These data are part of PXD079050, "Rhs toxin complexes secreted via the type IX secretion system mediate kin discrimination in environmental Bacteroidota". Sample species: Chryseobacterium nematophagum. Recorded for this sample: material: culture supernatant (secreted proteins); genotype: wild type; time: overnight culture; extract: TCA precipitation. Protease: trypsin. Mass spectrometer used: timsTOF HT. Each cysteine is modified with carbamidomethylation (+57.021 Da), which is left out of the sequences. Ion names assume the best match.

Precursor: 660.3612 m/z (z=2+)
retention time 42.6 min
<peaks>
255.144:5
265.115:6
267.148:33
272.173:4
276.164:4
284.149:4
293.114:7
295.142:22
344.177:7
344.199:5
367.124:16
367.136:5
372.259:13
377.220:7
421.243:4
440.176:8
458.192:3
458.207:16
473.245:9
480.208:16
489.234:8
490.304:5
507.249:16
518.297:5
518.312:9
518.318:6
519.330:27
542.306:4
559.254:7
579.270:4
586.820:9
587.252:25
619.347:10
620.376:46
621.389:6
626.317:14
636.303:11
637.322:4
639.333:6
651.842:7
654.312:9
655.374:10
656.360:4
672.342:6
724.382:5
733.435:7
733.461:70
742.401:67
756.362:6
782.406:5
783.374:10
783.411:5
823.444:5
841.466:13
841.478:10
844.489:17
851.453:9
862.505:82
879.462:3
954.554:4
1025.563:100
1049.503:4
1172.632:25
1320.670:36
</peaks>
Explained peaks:
ion	m/z
y3 +KPK	372.259
y4 +F	519.330
y5 +T	620.376
y6 +L	733.461
y7 +E	862.505
y8 +Y	1025.563
y9 +F	1172.632
y9(2+)	586.820
b2 +FF	295.142
b3 +Y	458.207
b4 +E	587.252
y7-H2O	844.489
b6-H2O	783.374
a2	267.148
a4	559.254
precursor-NH3(2+)	651.842
int(YE)	293.114
int(TFK)	377.220
int(LTFK)	490.304
Proposed sequence: FFYELTFKPK, probability 0.99
Modified residues: none
Calculated monoisotopic mass: 1318.6962 Da
Precursor mass error: +8.8 ppm
Cleavages seen: 7 of 9
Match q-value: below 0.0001
Observed mass: 1318.708 Da
Order taken from the database: K8-K10